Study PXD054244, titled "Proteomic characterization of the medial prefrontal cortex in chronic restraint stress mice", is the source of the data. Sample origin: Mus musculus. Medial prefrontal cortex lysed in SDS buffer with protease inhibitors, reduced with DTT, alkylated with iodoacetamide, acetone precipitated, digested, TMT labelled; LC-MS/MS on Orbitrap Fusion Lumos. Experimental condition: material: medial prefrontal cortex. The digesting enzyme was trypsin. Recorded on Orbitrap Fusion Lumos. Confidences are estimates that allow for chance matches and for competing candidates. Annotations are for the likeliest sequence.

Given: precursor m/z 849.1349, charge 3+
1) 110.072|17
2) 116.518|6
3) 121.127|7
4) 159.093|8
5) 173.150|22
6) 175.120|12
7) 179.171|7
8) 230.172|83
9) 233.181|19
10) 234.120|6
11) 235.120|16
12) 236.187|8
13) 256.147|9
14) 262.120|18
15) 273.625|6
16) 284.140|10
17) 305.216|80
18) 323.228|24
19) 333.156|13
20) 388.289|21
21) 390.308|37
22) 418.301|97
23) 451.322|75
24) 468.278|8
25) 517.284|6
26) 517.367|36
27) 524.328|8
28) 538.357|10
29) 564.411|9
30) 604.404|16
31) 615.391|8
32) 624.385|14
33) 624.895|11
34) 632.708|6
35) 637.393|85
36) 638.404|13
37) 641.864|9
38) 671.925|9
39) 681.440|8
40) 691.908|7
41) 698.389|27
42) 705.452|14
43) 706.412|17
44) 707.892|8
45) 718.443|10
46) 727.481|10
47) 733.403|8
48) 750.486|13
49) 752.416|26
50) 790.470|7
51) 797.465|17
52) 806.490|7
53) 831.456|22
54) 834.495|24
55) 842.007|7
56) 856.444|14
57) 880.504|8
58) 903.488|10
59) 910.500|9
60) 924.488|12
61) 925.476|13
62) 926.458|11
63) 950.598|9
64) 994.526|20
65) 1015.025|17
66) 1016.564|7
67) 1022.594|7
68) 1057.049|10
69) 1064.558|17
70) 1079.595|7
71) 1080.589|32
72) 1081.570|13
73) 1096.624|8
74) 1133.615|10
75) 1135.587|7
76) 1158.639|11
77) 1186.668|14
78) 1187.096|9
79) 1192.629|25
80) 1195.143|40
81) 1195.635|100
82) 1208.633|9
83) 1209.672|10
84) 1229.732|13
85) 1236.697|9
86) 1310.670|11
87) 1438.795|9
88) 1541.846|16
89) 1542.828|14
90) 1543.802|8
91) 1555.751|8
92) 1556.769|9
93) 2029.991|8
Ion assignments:
451.322: y1+ +K[+304.2071]
538.357: y2+ +S
698.389: y3+ +C[+57.0215]
797.465: y4+ +V
1080.589: y6+ +PW
1236.697: y7+ +R
1438.795: y9+ +TT
856.444: y11++ +C[+57.0215]L
1015.025: y14++ +STE
1064.558: y15++ +V
418.301: b1+ +[+304.2071]-L
517.367: b2+ +V
604.404: b3+ +S
705.452: b4+ +T
834.495: b5+ +E
994.526: b6+ +C[+57.0215]
1208.633: b8+ +LT
733.403: b10++ +TR
390.308: a1+
159.093: immonium W
305.216: intact tag
Proposed peptide: [+304.2071]-LVSTEC[+57.0215]LTTRPWVC[+57.0215]SK[+304.2071] - secure
Share of listed intensity explained: 35% | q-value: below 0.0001 | From protein: C-type lectin domain family 2 member L (Clec2l, P0C7M9) | Location: 192-207 | Protein's organism: Mus musculus | Observed mass: 2544.383 Da | Order not fixed by the main ion series: P11-W12